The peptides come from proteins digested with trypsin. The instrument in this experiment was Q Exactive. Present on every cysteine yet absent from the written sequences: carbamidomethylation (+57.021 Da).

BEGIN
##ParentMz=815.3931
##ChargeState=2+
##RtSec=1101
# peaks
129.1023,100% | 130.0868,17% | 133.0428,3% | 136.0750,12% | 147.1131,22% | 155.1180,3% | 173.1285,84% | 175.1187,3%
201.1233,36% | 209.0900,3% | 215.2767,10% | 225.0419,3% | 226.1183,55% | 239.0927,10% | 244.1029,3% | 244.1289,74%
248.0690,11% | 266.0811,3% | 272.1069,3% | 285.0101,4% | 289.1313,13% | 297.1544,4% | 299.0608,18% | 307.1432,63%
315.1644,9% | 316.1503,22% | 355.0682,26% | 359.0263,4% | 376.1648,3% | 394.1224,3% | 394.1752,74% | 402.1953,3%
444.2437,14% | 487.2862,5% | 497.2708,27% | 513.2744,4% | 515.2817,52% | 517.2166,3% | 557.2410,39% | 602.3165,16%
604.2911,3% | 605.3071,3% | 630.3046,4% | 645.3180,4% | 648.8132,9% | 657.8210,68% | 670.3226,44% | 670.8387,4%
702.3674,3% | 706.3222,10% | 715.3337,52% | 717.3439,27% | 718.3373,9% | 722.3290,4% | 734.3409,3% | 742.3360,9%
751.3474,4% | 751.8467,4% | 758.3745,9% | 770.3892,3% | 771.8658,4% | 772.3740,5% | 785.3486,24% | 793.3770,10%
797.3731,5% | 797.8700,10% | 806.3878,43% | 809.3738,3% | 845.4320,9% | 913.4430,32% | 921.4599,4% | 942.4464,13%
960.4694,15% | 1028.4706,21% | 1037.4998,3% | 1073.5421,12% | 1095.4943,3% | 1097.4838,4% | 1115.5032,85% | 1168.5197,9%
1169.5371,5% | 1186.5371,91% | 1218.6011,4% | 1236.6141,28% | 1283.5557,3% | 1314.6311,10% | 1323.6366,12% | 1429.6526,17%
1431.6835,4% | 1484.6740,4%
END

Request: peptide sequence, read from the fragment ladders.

The precursor appears at m/z 815.3931 with charge 2+; its neutral mass is 1628.772 Da.

y ions, from the C-terminus, starting at water plus a proton (19.018):
y1 147.1131: +128.0953 = K
y2 307.1432: +160.0301 = C(+57.02)
y3 394.1752: +87.0320 = S
y4 557.2410: +163.0658 = Y
y5 670.3226: +113.0816 = L/I
y6 785.3486: +115.0260 = D
y7 913.4430: +128.0944 = K
y8 1028.4706: +115.0276 = D
y9 1115.5032: +87.0326 = S
y10 1186.5371: +71.0339 = A
y11 1314.6311: +128.0940 = K
y12 1429.6526: +115.0215 = D
MH+ exceeds the last y ion by 200.13, corresponding to perhaps L/I + S, or T + V (order unknown)

b ions: N-terminus first, starting mass one proton (1.007):
b2 201.1233: +200.1160 = perhaps L/I + S, or T + V (order unknown)
b3 316.1503: +115.0270 = D
b4 444.2437: +128.0934 = K
b5 515.2817: +71.0380 = A
b6 602.3165: +87.0348 = S
b7 717.3439: +115.0274 = D
b8 845.4320: +128.0881 = K
b9 960.4694: +115.0374 = D
b10 1073.5421: +113.0727 = L/I
b11 1236.6141: +163.0720 = Y
b12 1323.6366: +87.0225 = S
From the final b ion to the full peptide (MH+, water subtracted): 288.13 = perhaps C(+57.02) + K (order unknown)

Together the steps give [200.1160]DKASDKDLYSCK, with each open stretch written as its mass. I and L are not distinguished.

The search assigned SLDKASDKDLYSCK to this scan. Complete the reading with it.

200.1160 Da is SL, whose residues add up to 200.116.
Calculated mass 1628.772 Da; observed 1628.772 Da.

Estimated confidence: 99%
Ions assigned:
y1-18 129.1023
y1-17 130.0868
imm. C(cam) 133.0428
imm. Y 136.0750
y1 147.1131
a2 173.1285
b2 201.1233
internal-DK 244.1289
internal-SC 248.0690
y2-18 289.1313
y2 307.1432
internal-DKA 315.1644
b3 316.1503
y3-18 376.1648
y3 394.1752
internal-DKAS 402.1953
b4 444.2437
a5 487.2862
b5-18 497.2708
b5 515.2817
y4 557.2410
b6 602.3165
y11-18^2 648.8132
y11^2 657.8210
y5 670.3226
y12-18^2 706.3222
y12^2 715.3337
b7 717.3439
b13^2 742.3360
y13^2 771.8658
y13^2 13C 772.3740
y6 785.3486
parent-18^2 806.3878
b8 845.4320
y7 913.4430
b9-18 942.4464
b9 960.4694
y8 1028.4706
b10 1073.5421
y9-18 1097.4838
y9 1115.5032
y10-18 1168.5197
y10 1186.5371
b11-18 1218.6011
b11 1236.6141
y11 1314.6311
b12 1323.6366
y12 1429.6526